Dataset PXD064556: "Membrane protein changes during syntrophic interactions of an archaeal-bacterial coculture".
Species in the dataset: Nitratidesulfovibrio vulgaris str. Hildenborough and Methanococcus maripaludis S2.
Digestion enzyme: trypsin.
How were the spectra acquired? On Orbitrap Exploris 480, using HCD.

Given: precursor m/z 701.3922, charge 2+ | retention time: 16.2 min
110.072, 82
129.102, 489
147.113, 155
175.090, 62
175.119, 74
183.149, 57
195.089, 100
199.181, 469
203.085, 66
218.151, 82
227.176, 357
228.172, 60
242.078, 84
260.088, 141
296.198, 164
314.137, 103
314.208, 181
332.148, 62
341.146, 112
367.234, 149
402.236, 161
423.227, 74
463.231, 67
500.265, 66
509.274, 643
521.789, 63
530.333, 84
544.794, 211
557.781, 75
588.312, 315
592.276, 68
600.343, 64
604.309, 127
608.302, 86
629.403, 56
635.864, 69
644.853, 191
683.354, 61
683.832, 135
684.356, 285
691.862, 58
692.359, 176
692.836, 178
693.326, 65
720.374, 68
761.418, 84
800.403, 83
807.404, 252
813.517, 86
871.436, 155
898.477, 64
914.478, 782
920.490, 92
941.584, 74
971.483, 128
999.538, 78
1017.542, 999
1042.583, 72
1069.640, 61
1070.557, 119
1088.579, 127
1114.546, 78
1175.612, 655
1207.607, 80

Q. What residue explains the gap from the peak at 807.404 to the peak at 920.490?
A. The two peaks differ by 113.086; this matches leucine or isoleucine (L/I), residue mass 113.084.

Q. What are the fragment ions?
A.
m/z 129.102: y1-H2O
m/z 147.113: y1
m/z 199.181: a2
m/z 218.151: y2
m/z 227.176: b2
m/z 296.198: b3-H2O
m/z 314.208: b3
m/z 367.234: b4-H2O
m/z 463.231: y4
m/z 500.265: y9-H2O++
m/z 509.274: y9++
m/z 544.794: y10++
m/z 588.312: y11++
m/z 592.276: y5
m/z 644.853: y12++
m/z 720.374: y6
m/z 807.404: y7
m/z 920.490: y8
m/z 999.538: y9-H2O
m/z 1017.542: y9
m/z 1088.579: y10
m/z 1175.612: y11

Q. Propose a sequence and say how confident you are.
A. ILSAPISKENMAK - 0.99
Probably co-isolated: MAEGAQLAVKPSAK (2+, m/z 700.88): b2 203.085, y4 402.236, y5 530.333, y6 629.403, y8 813.517, b9 871.436, y9 941.584, y11 1069.640